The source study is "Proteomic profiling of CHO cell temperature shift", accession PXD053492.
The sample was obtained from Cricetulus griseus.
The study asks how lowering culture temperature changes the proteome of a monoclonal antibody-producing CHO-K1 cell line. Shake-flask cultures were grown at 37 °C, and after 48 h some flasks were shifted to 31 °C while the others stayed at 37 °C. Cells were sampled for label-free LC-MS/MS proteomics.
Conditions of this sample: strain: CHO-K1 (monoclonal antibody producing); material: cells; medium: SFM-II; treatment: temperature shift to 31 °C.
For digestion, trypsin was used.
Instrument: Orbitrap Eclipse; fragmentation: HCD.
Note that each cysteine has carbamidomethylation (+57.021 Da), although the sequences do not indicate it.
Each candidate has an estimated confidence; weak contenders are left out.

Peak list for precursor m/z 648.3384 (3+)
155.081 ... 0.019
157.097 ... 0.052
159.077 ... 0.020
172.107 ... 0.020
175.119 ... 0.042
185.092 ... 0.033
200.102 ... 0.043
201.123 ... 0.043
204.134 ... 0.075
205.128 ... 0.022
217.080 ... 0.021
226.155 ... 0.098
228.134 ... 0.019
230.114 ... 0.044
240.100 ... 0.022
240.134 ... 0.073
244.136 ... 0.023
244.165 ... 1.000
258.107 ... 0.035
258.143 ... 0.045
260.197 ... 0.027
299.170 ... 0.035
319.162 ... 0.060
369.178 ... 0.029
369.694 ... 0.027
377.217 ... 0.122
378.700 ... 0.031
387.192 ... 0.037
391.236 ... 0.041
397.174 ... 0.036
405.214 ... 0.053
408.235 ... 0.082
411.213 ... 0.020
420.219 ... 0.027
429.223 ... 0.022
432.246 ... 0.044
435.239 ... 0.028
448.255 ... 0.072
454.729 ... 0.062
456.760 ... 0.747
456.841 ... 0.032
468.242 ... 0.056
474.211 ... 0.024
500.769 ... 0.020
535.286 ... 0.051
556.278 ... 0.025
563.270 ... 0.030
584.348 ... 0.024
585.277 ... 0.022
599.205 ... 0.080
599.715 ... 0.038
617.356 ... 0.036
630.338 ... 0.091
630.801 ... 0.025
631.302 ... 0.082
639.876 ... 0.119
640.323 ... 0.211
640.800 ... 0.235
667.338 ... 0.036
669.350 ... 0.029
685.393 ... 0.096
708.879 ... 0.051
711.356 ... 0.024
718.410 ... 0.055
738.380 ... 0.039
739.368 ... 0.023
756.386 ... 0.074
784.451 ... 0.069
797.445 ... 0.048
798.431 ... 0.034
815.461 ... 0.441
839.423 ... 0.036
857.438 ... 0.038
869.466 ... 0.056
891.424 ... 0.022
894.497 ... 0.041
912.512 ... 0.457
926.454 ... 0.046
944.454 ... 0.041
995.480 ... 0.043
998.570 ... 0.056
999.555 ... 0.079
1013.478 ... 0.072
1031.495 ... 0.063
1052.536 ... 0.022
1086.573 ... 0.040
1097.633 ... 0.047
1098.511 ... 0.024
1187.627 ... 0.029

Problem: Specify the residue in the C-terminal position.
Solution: K, lysine.

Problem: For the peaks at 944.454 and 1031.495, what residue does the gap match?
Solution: With a residue mass of 87.032, serine (S) matches the gap of 87.041.

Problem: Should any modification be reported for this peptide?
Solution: No, nothing to report.

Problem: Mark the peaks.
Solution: {"260.197": "y2", "617.356": "y5", "718.410": "y6", "815.461": "y7", "408.235": "y7++", "912.512": "y8", "456.760": "y8++", "999.555": "y9", "1086.573": "y10", "1187.627": "y11", "258.143": "b2", "387.192": "b3", "756.386": "b7", "378.700": "b7++", "857.438": "b8", "429.223": "b8++", "944.454": "b9", "1031.495": "b10", "797.445": "y7-H2O", "798.431": "y7-NH3", "894.497": "y8-H2O", "448.255": "y8-NH3++", "535.286": "y10-NH3++", "240.134": "b2-H2O", "369.178": "b3-H2O", "185.092": "b3-H2O++", "468.242": "b4-H2O", "667.338": "b6-H2O", "738.380": "b7-H2O", "739.368": "b7-NH3", "369.694": "b7-H2O++", "839.423": "b8-H2O", "420.219": "b8-H2O++", "926.454": "b9-H2O", "1013.478": "b10-H2O", "172.107": "internal QA-CO", "200.102": "internal QA", "228.134": "internal VQ", "230.114": "internal TQ", "299.170": "internal VQA"}

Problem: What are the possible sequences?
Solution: EKEVQAATSSPPTTQQLK, confident, 99%

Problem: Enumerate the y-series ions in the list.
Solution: y2, y5, y6, y7, y8, y9, y10 and y11.